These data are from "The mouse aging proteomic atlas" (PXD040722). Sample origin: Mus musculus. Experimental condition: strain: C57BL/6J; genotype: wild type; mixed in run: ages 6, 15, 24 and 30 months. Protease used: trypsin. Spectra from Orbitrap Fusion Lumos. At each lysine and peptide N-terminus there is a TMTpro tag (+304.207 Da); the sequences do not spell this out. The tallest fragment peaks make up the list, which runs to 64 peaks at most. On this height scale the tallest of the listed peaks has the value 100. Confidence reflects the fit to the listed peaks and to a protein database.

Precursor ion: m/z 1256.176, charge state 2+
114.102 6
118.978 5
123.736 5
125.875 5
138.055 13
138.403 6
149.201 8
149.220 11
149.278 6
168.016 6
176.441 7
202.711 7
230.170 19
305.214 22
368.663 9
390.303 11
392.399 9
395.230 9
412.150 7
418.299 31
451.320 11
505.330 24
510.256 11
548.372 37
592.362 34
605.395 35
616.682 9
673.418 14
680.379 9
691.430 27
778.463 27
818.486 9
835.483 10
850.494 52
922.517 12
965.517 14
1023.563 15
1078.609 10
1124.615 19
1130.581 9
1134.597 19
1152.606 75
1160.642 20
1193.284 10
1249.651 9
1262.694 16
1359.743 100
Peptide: LSSVSGSTEPPSLDGTSGPK, near certain, 99%
Theoretical neutral mass: 2510.3361 Da
Intensity explained: 78%
Bonds covered: 16 of 19
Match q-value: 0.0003
Protein: Caskin-2 (Caskin2, Q8VHK1)
Residues: 873-892
What each peak is:
whole tag: 305.21
a1: 390.30
int(PPSL): 395.23
b1: 418.30
y1: 451.32
b2: 505.33
int(PPSLD): 510.26
y2: 548.37
b3: 592.36
y3: 605.40
b4-H2O: 673.42
y11^2: 680.38
b4: 691.43
b5: 778.46
b6: 835.48
y6: 850.49
b7: 922.52
y7: 965.52
b8: 1023.56
y8: 1078.61
a9: 1124.62
b9-H2O: 1134.60
b9: 1152.61
b10: 1249.65
y10: 1262.69
y11: 1359.74